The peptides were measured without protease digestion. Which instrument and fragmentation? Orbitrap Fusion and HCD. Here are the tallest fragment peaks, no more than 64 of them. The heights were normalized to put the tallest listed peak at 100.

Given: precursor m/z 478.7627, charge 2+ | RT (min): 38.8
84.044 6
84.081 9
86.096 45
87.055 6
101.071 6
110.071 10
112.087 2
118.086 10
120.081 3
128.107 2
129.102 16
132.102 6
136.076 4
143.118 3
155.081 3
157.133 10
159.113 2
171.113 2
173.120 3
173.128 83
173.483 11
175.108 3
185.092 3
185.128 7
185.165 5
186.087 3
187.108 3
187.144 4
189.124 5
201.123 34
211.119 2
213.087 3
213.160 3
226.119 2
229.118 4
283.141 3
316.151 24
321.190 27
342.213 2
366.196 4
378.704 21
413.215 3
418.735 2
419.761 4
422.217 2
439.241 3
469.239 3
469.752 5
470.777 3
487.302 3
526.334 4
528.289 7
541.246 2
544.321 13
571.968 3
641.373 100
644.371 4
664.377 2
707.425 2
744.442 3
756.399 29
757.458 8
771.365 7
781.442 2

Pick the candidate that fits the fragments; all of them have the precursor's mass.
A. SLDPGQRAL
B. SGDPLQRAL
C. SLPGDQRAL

Answer: A, SLDPGQRAL. Matched ions (b and y): 10 for A, 3 for B and 6 for C.

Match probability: 99%
Annotation:
132.102: y1
487.302: y4
544.321: y5
641.373: y6
321.190: y6^2
756.399: y7
378.704: y7^2
201.123: b2
316.151: b3
413.215: b8^2
185.128: y2-H2O
342.213: y3-NH3
173.128: a2
469.752: precursor-H2O^2
155.081: internal PG
185.092: internal DP-CO
186.087: internal GQ
213.087: internal DP
229.118: internal LD
283.141: internal PGQ
439.241: internal PGQR
84.044: immonium Q-NH3
86.096: immonium L/I
101.071: immonium Q
112.087: immonium R-NH3